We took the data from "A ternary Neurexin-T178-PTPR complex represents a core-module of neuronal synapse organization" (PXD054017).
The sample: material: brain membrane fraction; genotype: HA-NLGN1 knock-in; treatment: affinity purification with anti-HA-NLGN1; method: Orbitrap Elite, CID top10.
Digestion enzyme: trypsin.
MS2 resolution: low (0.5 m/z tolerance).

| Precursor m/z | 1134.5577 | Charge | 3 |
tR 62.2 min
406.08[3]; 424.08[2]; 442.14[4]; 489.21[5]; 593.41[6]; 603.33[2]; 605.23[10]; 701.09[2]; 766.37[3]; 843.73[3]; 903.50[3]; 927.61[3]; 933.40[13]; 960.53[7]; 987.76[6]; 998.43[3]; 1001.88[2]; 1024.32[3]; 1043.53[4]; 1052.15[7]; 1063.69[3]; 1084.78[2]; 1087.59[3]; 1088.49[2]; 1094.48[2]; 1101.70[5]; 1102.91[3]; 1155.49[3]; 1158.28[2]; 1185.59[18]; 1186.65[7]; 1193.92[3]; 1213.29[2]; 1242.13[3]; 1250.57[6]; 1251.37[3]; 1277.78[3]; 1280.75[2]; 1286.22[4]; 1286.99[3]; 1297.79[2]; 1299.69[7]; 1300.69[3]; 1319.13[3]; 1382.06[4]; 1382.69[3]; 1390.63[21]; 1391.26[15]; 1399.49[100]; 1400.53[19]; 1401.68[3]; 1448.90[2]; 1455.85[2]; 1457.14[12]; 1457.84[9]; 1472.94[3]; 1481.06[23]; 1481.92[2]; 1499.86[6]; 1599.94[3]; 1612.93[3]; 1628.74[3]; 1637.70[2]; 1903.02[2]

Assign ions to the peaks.
y5 (489.21); y6 (603.33); y7 (766.37); y8 (903.50); y9 (960.53); y11 (1185.59); y11^2+ (593.41); y13^2+ (701.09); y14 (1499.86); y16^2+ (843.73); y20^2+ (1101.70); y22^2+ (1193.92); y24^2+ (1286.22); y26^2+ (1399.49); y26^3+ (933.40); y27^2+ (1481.06); b4 (442.14); b5 (605.23); b10 (1087.59); b13 (1455.85); b17 (1903.02); b26^2+ (1457.14); b29^2+ (1599.94); y13-18 (1382.69); b25-18^2+ (1391.26); y26-18^2+ or y26-17^2+ (1390.63); y11 iso1 (1186.65)

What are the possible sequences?
[-17.0265]-QTTQYPEANALVRFNSVVTNPQGHYNPSTGK
Confidence: 99%
Other possibilities: n/a